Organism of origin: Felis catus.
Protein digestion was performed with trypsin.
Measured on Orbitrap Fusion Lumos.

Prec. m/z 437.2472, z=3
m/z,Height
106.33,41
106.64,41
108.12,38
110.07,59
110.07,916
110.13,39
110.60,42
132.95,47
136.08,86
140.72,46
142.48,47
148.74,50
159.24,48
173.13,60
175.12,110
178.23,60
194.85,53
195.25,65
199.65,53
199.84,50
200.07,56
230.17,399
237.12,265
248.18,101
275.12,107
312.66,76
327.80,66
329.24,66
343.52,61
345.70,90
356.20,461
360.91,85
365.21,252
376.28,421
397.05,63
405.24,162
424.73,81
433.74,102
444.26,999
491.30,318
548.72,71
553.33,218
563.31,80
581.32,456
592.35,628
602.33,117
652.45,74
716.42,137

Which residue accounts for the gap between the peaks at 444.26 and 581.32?
Observed difference: 137.06. Matching residue: histidine (H). Residue mass: 137.06.

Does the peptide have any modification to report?
Yes. Modification list: a TMT 6/10/11-plex tag on the N-terminus and a TMT 6/10/11-plex tag on K7.

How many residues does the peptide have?
A total of 7 residues.

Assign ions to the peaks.
110.07 = H immonium; 230.17 = whole tag; 275.12 = internal-HH; 329.24 = b1; 356.20 = y4-H2O 2+; 365.21 = y4 2+; 376.28 = y1; 424.73 = y5-H2O 2+; 433.74 = y5 2+; 444.26 = b2; 491.30 = y2; 553.33 = a3; 563.31 = b3-H2O; 581.32 = b3; 592.35 = y3

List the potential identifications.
{"[TMT6plex]-VDHHTDK[TMT6plex]": 0.99}